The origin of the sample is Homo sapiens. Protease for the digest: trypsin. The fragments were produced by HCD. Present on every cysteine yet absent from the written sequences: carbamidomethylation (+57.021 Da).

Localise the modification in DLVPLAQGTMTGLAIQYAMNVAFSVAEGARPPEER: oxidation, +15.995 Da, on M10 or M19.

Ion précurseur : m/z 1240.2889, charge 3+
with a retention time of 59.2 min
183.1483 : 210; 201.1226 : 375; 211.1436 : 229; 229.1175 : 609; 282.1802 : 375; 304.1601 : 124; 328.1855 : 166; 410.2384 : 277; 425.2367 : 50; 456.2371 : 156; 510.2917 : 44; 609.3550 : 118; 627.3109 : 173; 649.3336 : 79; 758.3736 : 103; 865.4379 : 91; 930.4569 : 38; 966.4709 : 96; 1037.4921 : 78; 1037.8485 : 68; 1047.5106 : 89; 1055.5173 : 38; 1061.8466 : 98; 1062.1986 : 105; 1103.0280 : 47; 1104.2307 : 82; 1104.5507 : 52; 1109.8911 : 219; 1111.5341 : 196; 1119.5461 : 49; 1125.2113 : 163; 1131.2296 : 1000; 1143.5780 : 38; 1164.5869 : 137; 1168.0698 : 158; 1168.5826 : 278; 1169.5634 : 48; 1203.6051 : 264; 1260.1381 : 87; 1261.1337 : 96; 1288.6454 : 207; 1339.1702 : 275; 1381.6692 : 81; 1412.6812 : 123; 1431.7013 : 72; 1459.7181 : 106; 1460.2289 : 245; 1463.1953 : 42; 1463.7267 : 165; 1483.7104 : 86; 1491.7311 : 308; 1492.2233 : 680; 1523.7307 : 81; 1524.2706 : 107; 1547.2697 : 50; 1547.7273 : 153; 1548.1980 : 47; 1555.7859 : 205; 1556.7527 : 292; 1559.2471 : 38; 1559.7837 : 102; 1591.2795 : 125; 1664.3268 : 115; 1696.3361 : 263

The peptide is DLVPLAQGTM[Oxidation]TGLAIQYAMNVAFSVAEGARPPEER; the site is M10. With the modification on M10 there is a fit to y22++ at 1203.6051, y24++ at 1288.6454 and y25++ at 1339.1702; with it on M19 there is not.

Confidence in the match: 0.99
Marked peaks: 183.1483 PL-CO internal; 201.1226 a2; 211.1436 PL internal; 229.1175 b2; 282.1802 PLA internal; 304.1601 y2; 328.1855 b3; 410.2384 PLAQ internal; 425.2367 b4; 456.2371 y8++; 609.3550 b6; 627.3109 y5; 649.3336 y12++; 758.3736 y14++; 930.4569 y17++; 1047.5106 y19++; 1103.0280 y20-NH3++; 1111.5341 y10; 1131.2296 y32+++; 1143.5780 b11; 1168.0698 y21++; 1203.6051 y22++; 1260.1381 y23++; 1288.6454 y24++; 1339.1702 y25++; 1412.6812 y26++; 1459.7181 y28-CH4SO++; 1460.2289 y28-CH4SO++ isotope; 1463.1953 y27++; 1491.7311 y28++; 1492.2233 y28++ isotope; 1547.2697 y29-NH3++; 1555.7859 y29++; 1591.2795 y30++; 1696.3361 y32++